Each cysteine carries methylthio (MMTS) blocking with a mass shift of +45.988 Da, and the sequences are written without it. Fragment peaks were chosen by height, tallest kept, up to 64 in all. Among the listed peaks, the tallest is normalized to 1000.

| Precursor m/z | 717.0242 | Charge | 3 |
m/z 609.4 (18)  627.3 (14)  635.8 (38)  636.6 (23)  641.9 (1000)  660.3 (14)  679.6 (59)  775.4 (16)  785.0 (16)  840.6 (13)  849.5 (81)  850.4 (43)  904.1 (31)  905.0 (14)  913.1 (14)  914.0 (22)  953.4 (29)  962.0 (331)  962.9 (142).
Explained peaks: y13(2+) at 849.5 | y15(2+) at 962.0 | y15(3+) at 641.9
Candidates:
#1 ILPKEEWTTFEDDQKNR (99%)
PTMs: none; Calculated monoisotopic mass: 2148.0487 Da; Matched intensity: 74%; Source protein: Cytochrome b-c1 complex subunit 7 (BEMITA_LOCUS4059, A0A9P0EYU3); Position in protein: 77-93; Organism: Bemisia tabaci; Precursor neutral mass: 2148.051 Da

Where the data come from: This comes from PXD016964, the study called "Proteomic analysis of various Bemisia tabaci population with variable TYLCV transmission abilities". The biological source of the sample is Bemisia tabaci. Experimental condition: material: whole adult insects; medium: cotton seedlings. The peptides come from proteins digested with trypsin. The instrument in this experiment was LTQ Orbitrap Velos. The fragment scans are low resolution (about ±0.5 m/z).